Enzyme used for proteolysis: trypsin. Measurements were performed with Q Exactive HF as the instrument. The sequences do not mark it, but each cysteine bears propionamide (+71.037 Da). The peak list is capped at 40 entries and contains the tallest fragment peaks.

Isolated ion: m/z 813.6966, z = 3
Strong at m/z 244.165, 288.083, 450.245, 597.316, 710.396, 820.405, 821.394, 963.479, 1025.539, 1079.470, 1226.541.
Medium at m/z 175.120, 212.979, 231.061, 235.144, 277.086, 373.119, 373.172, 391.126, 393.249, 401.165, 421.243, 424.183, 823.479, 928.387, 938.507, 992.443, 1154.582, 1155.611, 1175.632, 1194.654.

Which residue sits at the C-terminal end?
R, that is, arginine.

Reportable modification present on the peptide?
Yes. Modification(s): oxidation on M2.

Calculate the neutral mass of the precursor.
It comes to 2438.068 Da, via (m/z − 1.00728) × 3.

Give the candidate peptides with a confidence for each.
  EM[+15.9949]NPPDNIDNEESDIIFFQR, 99%

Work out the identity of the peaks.
175.120: y1+ | 277.086: b2+ | 373.119: b3-H2O+ | 391.126: b3+ | 424.183: b4-CH4SO+ | 450.245: y3+ | 597.316: y4+ | 710.396: y5+ | 823.479: y6+ | 938.507: y7+ | 1025.539: y8+ | 1154.582: y9+

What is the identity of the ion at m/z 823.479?
The peak at m/z 823.479 is the ion y6+, which here means the last 6 residues (IIFFQR), charge 1+.

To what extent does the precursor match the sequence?
Calculated m/z: 813.6971; error: -0.7 ppm.

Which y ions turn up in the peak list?
y1, y3, y4, y5, y6, y7, y8 and y9.

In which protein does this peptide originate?
Interleukin-18 (IL18, Q9TU73), residues 121 to 140 (not unique: other genes encoding it, 1).